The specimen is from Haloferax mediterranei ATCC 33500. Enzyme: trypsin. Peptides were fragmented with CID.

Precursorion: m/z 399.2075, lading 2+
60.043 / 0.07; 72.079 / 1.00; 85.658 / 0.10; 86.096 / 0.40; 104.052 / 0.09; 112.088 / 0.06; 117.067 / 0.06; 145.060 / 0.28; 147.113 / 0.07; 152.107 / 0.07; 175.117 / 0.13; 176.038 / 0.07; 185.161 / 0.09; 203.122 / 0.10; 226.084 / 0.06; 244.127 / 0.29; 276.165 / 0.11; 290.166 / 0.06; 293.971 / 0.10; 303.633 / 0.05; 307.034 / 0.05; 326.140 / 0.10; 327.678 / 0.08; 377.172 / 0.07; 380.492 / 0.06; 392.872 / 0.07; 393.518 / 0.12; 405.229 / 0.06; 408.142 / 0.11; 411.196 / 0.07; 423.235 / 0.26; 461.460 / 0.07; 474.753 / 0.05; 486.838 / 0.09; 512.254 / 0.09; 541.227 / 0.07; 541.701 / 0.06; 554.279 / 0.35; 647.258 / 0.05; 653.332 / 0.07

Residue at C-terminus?
R (arginine).

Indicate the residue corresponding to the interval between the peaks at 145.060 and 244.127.
Peak-to-peak difference 99.067; matches valine (V), residue mass 99.068.

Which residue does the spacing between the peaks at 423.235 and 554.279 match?
With a residue mass of 131.040, methionine (M) matches the gap of 131.044.

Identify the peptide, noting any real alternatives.
SGVMFTR
Estimated probability: 90%

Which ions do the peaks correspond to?
ion	m/z
y(1) +R	175.117
y(2) +T	276.165
y(3) +F	423.235
y(4) +M	554.279
y(5) +V	653.332
b(2) +SG	145.060
b(3) +V	244.127
y(3)-H2O	405.229
a(1)	60.043
a(2)	117.067
imm V	72.079
imm M	104.052

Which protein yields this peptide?
Phosphoenolpyruvate synthase (pps1, I3R2P5), residues 186 to 192.

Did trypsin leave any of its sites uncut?
It has none.

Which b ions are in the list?
b2 and b3.